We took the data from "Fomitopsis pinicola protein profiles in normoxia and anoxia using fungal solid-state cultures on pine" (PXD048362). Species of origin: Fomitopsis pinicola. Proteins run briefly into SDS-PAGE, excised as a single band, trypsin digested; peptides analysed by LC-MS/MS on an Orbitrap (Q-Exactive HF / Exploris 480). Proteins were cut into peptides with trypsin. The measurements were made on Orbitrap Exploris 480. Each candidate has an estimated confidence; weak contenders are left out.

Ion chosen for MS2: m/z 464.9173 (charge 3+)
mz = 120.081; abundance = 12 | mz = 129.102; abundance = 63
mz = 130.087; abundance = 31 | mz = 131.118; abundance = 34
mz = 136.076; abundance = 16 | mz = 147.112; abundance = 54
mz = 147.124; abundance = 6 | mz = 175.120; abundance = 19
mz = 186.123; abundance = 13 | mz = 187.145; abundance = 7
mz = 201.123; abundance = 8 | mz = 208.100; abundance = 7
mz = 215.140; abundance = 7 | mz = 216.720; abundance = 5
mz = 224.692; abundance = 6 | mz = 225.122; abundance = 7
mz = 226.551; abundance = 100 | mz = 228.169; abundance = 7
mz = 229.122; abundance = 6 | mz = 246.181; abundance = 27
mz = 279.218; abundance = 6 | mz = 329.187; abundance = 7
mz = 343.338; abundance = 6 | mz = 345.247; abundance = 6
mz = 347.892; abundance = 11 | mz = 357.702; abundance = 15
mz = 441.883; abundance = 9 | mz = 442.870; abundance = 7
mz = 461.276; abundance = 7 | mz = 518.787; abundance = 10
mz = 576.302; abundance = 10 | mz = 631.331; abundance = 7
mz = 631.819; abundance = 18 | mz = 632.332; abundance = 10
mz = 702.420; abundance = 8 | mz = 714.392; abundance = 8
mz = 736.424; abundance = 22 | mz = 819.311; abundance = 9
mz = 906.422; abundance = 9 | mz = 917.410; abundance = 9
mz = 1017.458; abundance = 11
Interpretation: LQDDGKYEVVVK
Confidence in the match: 0.99
Molecular formula: C62H101N15O21 | Intensity explained: 46% | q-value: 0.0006 | Measured neutral mass: 1391.730 Da
Assigned peaks:
mz = 120.081; abundance = 12; assignment = n/a | mz = 129.102; abundance = 63; assignment = y1-18
mz = 130.087; abundance = 31; assignment = y1-17 | mz = 131.118; abundance = 34; assignment = n/a
mz = 136.076; abundance = 16; assignment = immonium Y | mz = 147.112; abundance = 54; assignment = y1
mz = 147.124; abundance = 6; assignment = n/a | mz = 175.120; abundance = 19; assignment = n/a
mz = 186.123; abundance = 13; assignment = n/a | mz = 187.145; abundance = 7; assignment = n/a
mz = 201.123; abundance = 8; assignment = n/a | mz = 208.100; abundance = 7; assignment = n/a
mz = 215.140; abundance = 7; assignment = n/a | mz = 216.720; abundance = 5; assignment = n/a
mz = 224.692; abundance = 6; assignment = n/a | mz = 225.122; abundance = 7; assignment = b2-17
mz = 226.551; abundance = 100; assignment = n/a | mz = 228.169; abundance = 7; assignment = y2-18
mz = 229.122; abundance = 6; assignment = n/a | mz = 246.181; abundance = 27; assignment = y2
mz = 279.218; abundance = 6; assignment = n/a | mz = 329.187; abundance = 7; assignment = a3
mz = 343.338; abundance = 6; assignment = n/a | mz = 345.247; abundance = 6; assignment = y3
mz = 347.892; abundance = 11; assignment = n/a | mz = 357.702; abundance = 15; assignment = n/a
mz = 441.883; abundance = 9; assignment = n/a | mz = 442.870; abundance = 7; assignment = n/a
mz = 461.276; abundance = 7; assignment = y8^2+ | mz = 518.787; abundance = 10; assignment = y9^2+
mz = 576.302; abundance = 10; assignment = y10^2+ | mz = 631.331; abundance = 7; assignment = y11-18^2+
mz = 631.819; abundance = 18; assignment = y11-17^2+ | mz = 632.332; abundance = 10; assignment = n/a
mz = 702.420; abundance = 8; assignment = n/a | mz = 714.392; abundance = 8; assignment = n/a
mz = 736.424; abundance = 22; assignment = y6 | mz = 819.311; abundance = 9; assignment = n/a
mz = 906.422; abundance = 9; assignment = n/a | mz = 917.410; abundance = 9; assignment = n/a
mz = 1017.458; abundance = 11; assignment = n/a